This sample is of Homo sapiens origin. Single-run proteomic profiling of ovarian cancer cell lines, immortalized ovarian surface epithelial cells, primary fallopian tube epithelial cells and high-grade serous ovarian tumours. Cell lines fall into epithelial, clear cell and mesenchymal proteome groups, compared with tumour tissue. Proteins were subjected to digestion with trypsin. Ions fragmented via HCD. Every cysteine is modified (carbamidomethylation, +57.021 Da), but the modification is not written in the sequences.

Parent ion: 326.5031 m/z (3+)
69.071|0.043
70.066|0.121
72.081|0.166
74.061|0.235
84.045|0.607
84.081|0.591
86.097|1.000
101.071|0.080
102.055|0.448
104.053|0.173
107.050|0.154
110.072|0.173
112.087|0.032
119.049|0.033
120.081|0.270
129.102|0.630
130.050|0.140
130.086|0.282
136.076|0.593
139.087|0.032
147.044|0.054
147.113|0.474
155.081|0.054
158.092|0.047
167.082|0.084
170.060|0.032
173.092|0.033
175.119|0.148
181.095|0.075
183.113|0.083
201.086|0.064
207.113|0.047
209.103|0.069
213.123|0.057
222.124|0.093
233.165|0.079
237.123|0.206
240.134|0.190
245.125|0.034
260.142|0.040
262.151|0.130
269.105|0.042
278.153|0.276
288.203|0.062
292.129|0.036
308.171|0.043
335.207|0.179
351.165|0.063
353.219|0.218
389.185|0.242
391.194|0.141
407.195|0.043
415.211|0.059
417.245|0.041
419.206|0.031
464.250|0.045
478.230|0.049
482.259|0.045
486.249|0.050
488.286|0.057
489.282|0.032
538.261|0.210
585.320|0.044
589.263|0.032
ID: TYQVAHMK
Confidence in the match: favoured
Runners-up: EKLEAEMK - outside chance
The evidence is split between these peptides.
Measured neutral mass: 976.487 Da
Fragment matches, assuming the first:
129.102 y1-H2O
84.045 immonium Q-NH3
136.076 immonium Y
84.081 immonium K-NH3
147.113 y1
130.086 y1-NH3
278.153 y2
74.061 y1++
237.123 a2
104.053 immonium M
110.072 immonium H
72.081 immonium V
101.071 immonium Q
415.211 y3
486.249 y4
585.320 y5
308.171 internal VAH
260.142 y2-H2O